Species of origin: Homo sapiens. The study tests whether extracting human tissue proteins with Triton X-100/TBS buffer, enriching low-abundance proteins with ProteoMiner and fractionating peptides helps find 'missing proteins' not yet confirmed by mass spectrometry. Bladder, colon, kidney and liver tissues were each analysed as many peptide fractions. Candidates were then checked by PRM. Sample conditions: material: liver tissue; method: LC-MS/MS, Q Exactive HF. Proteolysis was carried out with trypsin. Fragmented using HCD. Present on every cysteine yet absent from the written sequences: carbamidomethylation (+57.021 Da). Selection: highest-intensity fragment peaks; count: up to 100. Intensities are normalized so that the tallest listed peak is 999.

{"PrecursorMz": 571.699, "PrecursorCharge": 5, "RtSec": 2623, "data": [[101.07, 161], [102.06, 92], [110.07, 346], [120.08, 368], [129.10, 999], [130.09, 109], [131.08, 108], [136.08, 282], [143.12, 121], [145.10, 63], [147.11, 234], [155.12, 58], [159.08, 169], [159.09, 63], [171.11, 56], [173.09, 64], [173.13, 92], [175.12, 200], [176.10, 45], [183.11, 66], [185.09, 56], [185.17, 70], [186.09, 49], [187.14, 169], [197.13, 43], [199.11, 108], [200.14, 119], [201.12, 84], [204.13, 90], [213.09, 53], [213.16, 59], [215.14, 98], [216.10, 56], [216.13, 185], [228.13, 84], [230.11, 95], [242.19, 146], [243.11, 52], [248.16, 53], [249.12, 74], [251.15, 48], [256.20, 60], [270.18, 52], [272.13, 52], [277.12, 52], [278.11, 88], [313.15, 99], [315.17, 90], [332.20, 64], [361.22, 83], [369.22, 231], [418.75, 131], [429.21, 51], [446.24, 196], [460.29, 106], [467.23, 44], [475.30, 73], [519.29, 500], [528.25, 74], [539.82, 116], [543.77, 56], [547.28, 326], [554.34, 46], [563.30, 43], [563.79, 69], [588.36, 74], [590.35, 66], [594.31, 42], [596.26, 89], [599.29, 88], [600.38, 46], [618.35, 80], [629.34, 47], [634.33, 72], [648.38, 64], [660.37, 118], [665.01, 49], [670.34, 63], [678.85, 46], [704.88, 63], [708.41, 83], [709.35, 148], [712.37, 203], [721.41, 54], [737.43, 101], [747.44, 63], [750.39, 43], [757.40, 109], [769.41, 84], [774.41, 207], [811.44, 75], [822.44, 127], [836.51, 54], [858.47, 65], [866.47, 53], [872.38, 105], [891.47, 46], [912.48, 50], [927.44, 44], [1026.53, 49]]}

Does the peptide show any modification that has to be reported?
None to report.

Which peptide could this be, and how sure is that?
KASLSLHVLETNDEKDQTANLTNQGK (very strong)

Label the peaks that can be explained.
129.10 y1-18 | 110.07 imm(H) | 547.28 y5 | 147.11 y1 | 369.22 b7^2 | 774.41 y7 | 446.24 y4 | 101.07 imm(Q) | 418.75 b8^2 | 200.14 b2 | 660.37 y6 | 539.82 b10^2 | 130.09 y1-17 | 757.40 y7-17 | 737.43 b7 | 102.06 imm(E) | 315.17 y3-17 | 204.13 y2 | 769.41 b14^2 | 475.30 b9^2 | 590.35 b11^2 | 183.11 b2-17 | 332.20 y3 | 704.88 b13^2 | 836.51 b8 | 429.21 y4-17 | 600.38 b6 | 594.31 b16^3

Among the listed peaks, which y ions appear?
y1, y2, y3, y4, y5, y6 and y7.

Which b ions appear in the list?
b2, b6, b7, b8, b9, b10, b11, b13, b14 and b16.